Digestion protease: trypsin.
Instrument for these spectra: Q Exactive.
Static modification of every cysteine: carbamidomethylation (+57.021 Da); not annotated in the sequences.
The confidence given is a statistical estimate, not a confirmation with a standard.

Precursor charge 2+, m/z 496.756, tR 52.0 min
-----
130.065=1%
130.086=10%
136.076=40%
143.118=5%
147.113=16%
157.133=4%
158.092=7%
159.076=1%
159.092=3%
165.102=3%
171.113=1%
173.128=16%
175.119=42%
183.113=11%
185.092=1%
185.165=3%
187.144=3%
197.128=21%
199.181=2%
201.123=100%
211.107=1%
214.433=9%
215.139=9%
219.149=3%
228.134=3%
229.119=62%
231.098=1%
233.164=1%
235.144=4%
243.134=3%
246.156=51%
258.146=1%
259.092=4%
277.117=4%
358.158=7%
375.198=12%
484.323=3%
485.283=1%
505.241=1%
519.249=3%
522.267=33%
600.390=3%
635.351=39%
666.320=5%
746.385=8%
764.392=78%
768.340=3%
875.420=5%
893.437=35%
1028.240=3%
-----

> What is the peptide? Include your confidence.
1. VQ(deam)ELFEAR: secure

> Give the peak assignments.
y1 175.119, y2 246.156, y3 375.198, y4 522.267, y5 635.351, y6 764.392, y7 893.437, b2 229.119, b3 358.158, y1-NH3 158.092, y4-NH3 505.241, y6-H2O 746.385, y7-H2O 875.420, b2-H2O 211.107, a2 201.123, int EL-CO 215.139, int Q(deam)E-CO 231.098, int EL 243.134, int Q(deam)E 259.092, int FE 277.117

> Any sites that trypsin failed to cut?
Missed sites: 0.